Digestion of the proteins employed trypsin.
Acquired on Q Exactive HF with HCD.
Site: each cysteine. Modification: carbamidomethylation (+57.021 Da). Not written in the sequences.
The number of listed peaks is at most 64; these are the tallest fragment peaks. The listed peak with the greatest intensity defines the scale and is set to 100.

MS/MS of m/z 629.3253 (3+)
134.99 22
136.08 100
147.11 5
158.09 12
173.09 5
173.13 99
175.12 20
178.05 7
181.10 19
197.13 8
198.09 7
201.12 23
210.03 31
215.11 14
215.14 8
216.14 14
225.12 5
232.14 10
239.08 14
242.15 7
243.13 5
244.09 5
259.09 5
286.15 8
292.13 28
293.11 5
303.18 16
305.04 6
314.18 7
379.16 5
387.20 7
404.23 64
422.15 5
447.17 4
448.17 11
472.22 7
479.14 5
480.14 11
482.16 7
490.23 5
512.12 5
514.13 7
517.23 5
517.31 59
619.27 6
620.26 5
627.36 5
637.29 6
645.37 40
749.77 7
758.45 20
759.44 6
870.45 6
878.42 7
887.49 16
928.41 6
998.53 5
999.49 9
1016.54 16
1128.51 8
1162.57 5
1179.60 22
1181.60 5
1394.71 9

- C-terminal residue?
  Arginine (R).

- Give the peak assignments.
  {"175.12": "y1 +R", "232.14": "y2 +G", "303.18": "y3 +A", "404.23": "y4 +T", "517.31": "y5 +I", "645.37": "y6 +Q", "758.45": "y7 +L", "887.49": "y8 +E", "1016.54": "y9 +E", "1179.60": "y10 +Y", "1394.71": "y12 +SK", "201.12": "b2 +SL", "999.49": "b8", "1128.51": "b9 +E", "158.09": "y1-NH3", "215.11": "y2-NH3", "286.15": "y3-NH3", "387.20": "y4-NH3", "627.36": "y6-H2O", "314.18": "y6-H2O(2+)", "998.53": "y9-H2O", "1162.57": "y10-NH3", "173.13": "a2", "173.09": "internal-TA", "197.13": "internal-IT-H2O", "215.14": "internal-IT", "216.14": "internal-SK", "225.12": "internal-EL-H2O", "242.15": "internal-LQ", "243.13": "internal-EL", "259.09": "internal-EE", "292.13": "internal-YQ", "293.11": "internal-YE", "379.16": "internal-YQS", "422.15": "internal-YEE", "136.08": "immonium Y"}

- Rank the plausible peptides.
  SLYQSKYEELQITAGR
Match confidence: very high, 99%

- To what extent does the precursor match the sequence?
  From the calculated m/z, 629.3267, an error of -2.2 ppm follows.

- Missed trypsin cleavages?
  Uncut after K6; total 1.